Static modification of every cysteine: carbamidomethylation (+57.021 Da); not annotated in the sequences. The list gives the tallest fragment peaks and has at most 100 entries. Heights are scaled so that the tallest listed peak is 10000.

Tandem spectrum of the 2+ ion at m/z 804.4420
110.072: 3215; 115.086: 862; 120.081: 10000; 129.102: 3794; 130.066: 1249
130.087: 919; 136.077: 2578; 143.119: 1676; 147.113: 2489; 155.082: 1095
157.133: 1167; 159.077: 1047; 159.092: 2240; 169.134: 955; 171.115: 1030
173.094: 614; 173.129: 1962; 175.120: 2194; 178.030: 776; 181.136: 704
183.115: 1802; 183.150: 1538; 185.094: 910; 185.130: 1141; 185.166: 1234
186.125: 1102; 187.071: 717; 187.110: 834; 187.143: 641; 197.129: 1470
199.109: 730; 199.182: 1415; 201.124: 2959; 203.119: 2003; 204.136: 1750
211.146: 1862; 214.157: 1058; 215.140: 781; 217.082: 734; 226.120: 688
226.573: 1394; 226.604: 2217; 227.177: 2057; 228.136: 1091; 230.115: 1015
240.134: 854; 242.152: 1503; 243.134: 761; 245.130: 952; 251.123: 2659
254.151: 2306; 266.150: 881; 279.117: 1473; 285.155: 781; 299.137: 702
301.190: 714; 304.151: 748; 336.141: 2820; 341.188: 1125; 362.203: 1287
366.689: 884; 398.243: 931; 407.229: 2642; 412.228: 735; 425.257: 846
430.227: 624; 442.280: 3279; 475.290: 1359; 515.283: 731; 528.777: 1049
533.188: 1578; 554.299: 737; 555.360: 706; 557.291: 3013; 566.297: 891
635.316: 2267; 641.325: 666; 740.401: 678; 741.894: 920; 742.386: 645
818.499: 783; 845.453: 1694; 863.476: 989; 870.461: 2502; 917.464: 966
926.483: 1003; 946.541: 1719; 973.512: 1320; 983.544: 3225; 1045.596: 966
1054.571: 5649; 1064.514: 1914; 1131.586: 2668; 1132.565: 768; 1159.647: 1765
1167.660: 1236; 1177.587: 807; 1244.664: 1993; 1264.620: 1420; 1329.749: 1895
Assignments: 147.113 -> y1, 204.136 -> y2, 362.203 -> y4, 475.290 -> y5, 946.541 -> y9, 1045.596 -> y10, 1159.647 -> y11, 1329.749 -> y13, 279.117 -> b2, 336.141 -> b3, 129.102 -> y1-18, 130.087 -> y1-17, 186.125 -> y2-18, 187.110 -> y2-17, 251.123 -> a2, 285.155 -> int. GLN, 120.081 -> imm(F)
Sequences that fit: {"FMGLNVQMVILGTGK": "near certain, 99%"}
Modifications: none
Intensity explained: 24%
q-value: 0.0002
Neutral mass: 1606.869 Da
Stretches of unproven order: F1-M2, Q7-I10, G12-T13

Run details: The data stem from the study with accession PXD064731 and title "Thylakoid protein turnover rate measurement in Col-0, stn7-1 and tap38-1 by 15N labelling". In terms of species, the sample is from Arabidopsis thaliana. Recorded for this sample: strain: Col-0; genotype: wild type; treatment: 15N metabolic labelling. The digestion used trypsin. Run on Orbitrap Exploris 240, fragmented with HCD.